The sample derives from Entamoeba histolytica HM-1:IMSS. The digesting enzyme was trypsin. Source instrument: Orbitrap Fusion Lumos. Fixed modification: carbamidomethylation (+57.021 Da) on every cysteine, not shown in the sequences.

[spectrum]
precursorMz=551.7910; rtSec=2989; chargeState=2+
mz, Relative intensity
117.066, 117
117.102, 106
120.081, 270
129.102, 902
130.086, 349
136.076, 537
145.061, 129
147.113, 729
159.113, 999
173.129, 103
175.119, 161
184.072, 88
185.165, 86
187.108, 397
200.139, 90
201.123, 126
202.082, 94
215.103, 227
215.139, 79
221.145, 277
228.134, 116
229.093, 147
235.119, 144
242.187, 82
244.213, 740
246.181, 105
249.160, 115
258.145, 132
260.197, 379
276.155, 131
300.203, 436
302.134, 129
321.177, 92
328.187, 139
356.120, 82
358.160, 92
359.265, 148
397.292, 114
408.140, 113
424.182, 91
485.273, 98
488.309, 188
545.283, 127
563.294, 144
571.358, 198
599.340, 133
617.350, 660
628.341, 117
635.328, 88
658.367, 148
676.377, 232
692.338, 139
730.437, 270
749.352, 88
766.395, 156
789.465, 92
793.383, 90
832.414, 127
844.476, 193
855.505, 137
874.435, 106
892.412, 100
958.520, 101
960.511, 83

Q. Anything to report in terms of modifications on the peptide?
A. No, there is none to report.

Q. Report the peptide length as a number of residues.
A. 10 residues.

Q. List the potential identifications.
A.
  GSNNIEEVLK 0.99

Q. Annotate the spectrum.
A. 129.10 = y1-H2O; 147.11 = y1; 617.35 = y5; 260.20 = y2; 130.09 = y1-NH3; 730.44 = y6; 844.48 = y7; 488.31 = y4; 359.27 = y3; 599.34 = y5-H2O; 145.06 = b2; 117.07 = a2; 958.52 = y8; 358.16 = internal EEV; 242.19 = y2-H2O; 356.12 = b4-NH3

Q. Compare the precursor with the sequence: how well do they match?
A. The m/z should be 551.7906 in theory, so the error is +0.8 ppm.